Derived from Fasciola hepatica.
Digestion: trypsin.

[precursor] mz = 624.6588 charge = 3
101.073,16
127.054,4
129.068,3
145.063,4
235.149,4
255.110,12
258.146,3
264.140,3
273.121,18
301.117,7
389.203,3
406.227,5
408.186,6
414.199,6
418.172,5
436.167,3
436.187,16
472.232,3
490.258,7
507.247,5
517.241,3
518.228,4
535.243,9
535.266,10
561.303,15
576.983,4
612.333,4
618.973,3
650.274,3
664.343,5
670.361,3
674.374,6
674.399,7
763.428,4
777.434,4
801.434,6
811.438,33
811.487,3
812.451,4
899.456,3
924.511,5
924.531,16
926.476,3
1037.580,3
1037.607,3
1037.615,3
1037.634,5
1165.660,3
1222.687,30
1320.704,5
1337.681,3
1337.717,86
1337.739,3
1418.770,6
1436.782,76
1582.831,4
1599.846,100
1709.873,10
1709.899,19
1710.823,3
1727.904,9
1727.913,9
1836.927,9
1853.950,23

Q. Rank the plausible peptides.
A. GSQYVDGQLIHIATNQK (0.99)

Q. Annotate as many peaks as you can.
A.
490.258  y4
561.303  y5
674.374  y6
811.438  y7
406.227  y7++
924.531  y8
1037.607  y9
1165.660  y10
1222.687  y11
1337.717  y12
1436.782  y13
1599.846  y14
1727.904  y15
145.063  b2
273.121  b3
436.187  b4
535.243  b5
650.274  b6
258.146  y2-NH3
1320.704  y12-NH3
1418.770  y13-H2O
1582.831  y14-NH3
1709.899  y15-H2O
899.456  y16-NH3++
255.110  b3-H2O
418.172  b4-H2O
517.241  b5-H2O
518.228  b5-NH3
408.186  a4
618.973  precursor-NH3+++
414.199  int(DGQL)

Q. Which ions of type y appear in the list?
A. y4, y5, y6, y7, y8, y9, y10, y11, y12, y13, y14 and y15.

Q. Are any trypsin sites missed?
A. None.

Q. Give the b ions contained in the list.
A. b2, b3, b4, b5 and b6.